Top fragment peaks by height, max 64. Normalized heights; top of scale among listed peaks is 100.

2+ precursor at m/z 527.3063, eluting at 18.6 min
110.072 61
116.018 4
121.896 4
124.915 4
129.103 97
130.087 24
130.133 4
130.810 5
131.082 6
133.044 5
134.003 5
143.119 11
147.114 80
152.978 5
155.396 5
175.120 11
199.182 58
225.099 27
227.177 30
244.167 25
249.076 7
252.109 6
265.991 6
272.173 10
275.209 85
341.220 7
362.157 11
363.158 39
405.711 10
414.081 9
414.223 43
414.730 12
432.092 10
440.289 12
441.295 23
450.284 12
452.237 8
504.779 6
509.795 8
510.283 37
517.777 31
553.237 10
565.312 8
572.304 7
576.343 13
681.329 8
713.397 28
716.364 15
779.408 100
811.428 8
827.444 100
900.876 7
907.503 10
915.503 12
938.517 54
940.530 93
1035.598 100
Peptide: ILNHSVDKK
Certainty: very strong
Modifications: none | Monoisotopic mass: 1052.5978 Da | Error: +0.2 ppm | Cleavages seen: 7 of 8 | Measured neutral mass: 1052.598 Da | Order not shown by the fragments: V6-D7
Assignments: 147.114 [y(1)] | 275.209 [y(2)] | 576.343 [y(5)] | 713.397 [y(6)] | 827.444 [y(7)] | 414.223 [y(7)^2] | 940.530 [y(8)] | 227.177 [b(2)] | 341.220 [b(3)] | 565.312 [b(5)] | 779.408 [b(7)] | 907.503 [b(8)] | 129.103 [y(1)-18] | 130.087 [y(1)-17] | 405.711 [y(7)-17^2] | 199.182 [a(2)] | 225.099 [internal HS] | 252.109 [internal NH] | 110.072 [imm H]

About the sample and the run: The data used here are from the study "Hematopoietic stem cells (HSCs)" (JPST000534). The sample was sourced from Mus musculus. Sample details: material: hematopoietic stem cells. Proteins were digested with trypsin. Mass spectrometer used: Orbitrap Fusion Lumos.